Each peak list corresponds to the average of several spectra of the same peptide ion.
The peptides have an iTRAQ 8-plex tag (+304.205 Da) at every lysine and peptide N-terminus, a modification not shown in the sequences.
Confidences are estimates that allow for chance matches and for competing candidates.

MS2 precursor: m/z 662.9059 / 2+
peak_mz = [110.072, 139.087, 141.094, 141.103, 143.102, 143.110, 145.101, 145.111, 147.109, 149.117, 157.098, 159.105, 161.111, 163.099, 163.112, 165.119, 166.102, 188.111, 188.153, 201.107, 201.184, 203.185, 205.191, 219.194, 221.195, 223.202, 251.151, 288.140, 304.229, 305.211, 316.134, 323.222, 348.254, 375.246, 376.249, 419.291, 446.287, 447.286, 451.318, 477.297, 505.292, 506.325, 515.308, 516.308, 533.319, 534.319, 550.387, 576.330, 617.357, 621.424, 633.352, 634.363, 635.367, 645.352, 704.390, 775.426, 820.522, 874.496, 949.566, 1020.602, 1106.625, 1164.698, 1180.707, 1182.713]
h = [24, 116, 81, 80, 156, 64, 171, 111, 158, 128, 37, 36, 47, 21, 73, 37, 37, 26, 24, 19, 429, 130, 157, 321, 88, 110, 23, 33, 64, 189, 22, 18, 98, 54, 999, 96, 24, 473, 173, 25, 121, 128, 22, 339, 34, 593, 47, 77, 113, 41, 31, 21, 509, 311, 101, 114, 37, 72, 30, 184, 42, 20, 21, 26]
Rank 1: AEAQAVK
Confidence: 99%
Modified residues: only the fixed ones | Theoretical neutral mass: 1323.7972 Da | Intensity explained: 27% | Backbone bonds with an ion: 6 of 6 | Organism: Escherichia coli
What each peak is: 376.249 b1, 305.211 cleaved tag, 451.318 y1, 505.292 b2, 775.426 b5, 704.390 b4, 348.254 a1, 576.330 b3, 874.496 b6, 375.246 y4^2, 550.387 y2, 621.424 y3, 820.522 y5, 949.566 y6, 477.297 a2

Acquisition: Species sampled: Escherichia coli. Frag. method: HCD.